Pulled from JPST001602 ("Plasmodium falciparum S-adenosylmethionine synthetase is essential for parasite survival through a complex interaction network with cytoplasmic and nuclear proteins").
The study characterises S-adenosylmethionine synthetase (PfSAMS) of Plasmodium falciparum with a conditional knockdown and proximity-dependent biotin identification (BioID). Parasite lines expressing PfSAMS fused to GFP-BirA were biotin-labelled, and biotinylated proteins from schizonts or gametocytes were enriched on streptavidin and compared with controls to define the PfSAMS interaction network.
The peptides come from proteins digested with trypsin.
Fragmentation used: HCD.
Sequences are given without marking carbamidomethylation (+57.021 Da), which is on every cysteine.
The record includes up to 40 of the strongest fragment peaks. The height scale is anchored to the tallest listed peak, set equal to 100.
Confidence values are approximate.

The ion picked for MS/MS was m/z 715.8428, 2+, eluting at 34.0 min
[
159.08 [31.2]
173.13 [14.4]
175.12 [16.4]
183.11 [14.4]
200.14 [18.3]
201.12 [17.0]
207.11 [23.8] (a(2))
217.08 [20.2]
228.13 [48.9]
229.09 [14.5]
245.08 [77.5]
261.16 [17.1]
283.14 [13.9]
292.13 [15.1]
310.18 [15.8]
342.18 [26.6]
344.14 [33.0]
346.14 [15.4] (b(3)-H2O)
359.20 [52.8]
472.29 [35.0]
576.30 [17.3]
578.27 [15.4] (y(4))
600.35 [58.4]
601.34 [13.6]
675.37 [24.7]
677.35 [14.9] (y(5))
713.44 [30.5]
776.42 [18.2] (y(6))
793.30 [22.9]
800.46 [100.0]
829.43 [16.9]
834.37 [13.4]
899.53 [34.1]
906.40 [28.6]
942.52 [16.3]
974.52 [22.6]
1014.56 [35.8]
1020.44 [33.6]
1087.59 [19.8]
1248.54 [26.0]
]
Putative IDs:
1) FSEYQVVNWMK, 90%
Theoretical neutral mass: 1429.6700 Da
Error: +0.7 ppm
Matched intensity: 8%
Backbone bonds with an ion: 3 of 10
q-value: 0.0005
Order not shown by the fragments: F1-Q5, N8-K11
Probable second peptide in the scan: DAPDHQELNLDVSLQLPSR (3+, m/z 716.36): y(1) 175.12, y(3) 359.20, y(4) 472.29, y(5) 600.35, y(7) 800.46, y(8) 899.53, b(8) 906.40, b(9) 1020.44